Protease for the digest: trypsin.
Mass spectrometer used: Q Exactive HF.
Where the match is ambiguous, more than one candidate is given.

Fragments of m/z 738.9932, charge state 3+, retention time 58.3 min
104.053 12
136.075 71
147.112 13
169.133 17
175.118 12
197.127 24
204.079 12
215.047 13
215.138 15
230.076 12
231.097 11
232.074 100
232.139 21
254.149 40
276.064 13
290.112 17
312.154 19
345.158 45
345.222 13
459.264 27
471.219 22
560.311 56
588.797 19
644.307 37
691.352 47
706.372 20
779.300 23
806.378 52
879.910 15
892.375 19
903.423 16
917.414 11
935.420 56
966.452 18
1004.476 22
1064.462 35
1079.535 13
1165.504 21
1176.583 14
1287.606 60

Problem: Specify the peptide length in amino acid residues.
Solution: Residues: 20.

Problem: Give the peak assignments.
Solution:
175.118  y1 +R
232.139  y2 +G
345.222  y3 +L
459.264  y4 +N
560.311  y5 +T
691.352  y6 +M
806.378  y7 +D
935.420  y8 +E
1064.462  y9 +E
1165.504  y10 +T
779.300  b7
892.375  b8 +L
917.414  y8-H2O
290.112  b3-H2O
169.133  internal PV-CO
197.127  internal PV
231.097  internal TE
276.064  internal C(cam)D
312.154  internal DPV
104.053  immonium M
136.075  immonium Y

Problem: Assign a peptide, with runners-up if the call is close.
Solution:
* GSYC(cam)DPVLGTTEEDMTNLGR (almost certain)
Likely also present: ITSPLMEPFSVEK (2+, m/z 739.38): y1 147.112, b2 215.138, y6 706.372, y8 966.452, y9 1079.535, y10 1176.583